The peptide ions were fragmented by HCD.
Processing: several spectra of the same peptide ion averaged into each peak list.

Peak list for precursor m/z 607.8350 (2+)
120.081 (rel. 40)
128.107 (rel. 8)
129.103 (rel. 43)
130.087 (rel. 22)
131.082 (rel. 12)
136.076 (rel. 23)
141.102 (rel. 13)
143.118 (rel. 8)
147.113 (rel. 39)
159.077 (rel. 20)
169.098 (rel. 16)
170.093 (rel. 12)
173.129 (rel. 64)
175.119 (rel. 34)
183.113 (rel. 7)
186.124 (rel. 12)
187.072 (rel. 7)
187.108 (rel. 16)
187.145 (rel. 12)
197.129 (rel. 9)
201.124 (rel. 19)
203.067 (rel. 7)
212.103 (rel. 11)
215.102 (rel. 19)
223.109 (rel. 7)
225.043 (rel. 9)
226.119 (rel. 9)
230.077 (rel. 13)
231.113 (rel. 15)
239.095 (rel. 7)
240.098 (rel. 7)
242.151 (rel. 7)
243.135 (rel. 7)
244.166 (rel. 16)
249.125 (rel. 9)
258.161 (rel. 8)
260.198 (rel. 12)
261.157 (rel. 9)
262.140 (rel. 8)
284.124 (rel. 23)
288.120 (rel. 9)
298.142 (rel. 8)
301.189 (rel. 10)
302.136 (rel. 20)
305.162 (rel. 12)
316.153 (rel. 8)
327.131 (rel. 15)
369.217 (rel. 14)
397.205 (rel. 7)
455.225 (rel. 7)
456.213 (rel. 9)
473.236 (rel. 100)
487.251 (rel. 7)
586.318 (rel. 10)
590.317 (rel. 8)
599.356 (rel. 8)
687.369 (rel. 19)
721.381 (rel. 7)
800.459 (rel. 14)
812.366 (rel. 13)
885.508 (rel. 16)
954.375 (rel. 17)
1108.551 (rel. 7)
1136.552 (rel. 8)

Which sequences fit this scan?
VDSLITIPNDK
Probability correct: 0.99

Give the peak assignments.
y(4) 473.236
y(1)-H2O 129.103
y(1) 147.113
b(3)-H2O 284.124
y(1)-NH3 130.087
b(3) 302.136
b(2) 215.102
y(6) 687.369
a(2) 187.108
internal-PND 327.131
y(7) 800.459
y(5) 586.318
y(4)-NH3 456.213
internal-DSL-H2O 298.142
y(2) 262.140
internal-DSL 316.153
y(4)-H2O 455.225
b(4)-H2O 397.205